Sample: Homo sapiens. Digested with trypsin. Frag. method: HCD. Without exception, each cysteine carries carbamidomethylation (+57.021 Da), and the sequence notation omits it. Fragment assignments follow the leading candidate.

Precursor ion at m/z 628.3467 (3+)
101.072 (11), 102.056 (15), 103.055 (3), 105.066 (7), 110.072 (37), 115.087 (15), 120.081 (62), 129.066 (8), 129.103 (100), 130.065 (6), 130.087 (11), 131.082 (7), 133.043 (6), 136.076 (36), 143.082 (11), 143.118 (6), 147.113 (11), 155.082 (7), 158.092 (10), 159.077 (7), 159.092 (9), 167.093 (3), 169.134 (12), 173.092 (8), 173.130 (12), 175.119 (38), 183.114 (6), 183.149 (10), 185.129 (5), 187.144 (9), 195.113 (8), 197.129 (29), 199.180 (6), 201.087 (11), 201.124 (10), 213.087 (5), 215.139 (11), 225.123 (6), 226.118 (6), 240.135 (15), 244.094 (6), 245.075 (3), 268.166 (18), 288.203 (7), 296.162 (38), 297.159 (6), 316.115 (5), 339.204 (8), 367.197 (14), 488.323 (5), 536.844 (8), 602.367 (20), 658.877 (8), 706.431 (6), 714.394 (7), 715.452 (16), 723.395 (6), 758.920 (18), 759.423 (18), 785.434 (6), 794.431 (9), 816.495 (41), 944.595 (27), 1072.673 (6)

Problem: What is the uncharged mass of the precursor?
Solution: A neutral mass of 1882.018 Da follows from (m/z − 1.00728) × 3.

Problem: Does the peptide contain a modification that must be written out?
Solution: Yes; cyclisation to pyroglutamate on the N-terminus.

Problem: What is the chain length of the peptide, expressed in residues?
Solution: It contains 17 residues.

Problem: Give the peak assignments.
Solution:
y(1) +R	175.12
y(2) +L	288.20
y(4) +SL	488.32
y(5) +N	602.37
y(6) +L	715.45
y(7) +T	816.50
y(8) +K	944.60
y(9) +K	1072.67
y(9)++	536.84
y(11)++ +DE	658.88
y(12)++ +E	723.40
y(13)++ +A	758.92
y(14)++ +A	794.43
b(2) +(pyro)-QL	225.12
b(3) +A	296.16
b(4) +A	367.20
y(1)-NH3	158.09
y(12)-H2O++	714.39
y(14)-H2O++	785.43
a(2)	197.13
a(3)	268.17
a(4)	339.20
internal AED	316.12
imm. Q	101.07
imm. E	102.06
y(13)++ iso1	759.42

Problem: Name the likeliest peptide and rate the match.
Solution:
* (pyro)-QLAAAEDEKKTLNSLLR | 0.99

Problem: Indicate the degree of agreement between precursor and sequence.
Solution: m/z calculated: 628.3459. Resulting error: +1.2 ppm.

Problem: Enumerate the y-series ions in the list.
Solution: y1, y2, y4, y5, y6, y7, y8, y9, y11, y12, y13 and y14.

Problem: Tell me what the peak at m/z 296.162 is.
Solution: Peak m/z 296.162 -> b(3): the first 3 residues (QLA), charge 1+.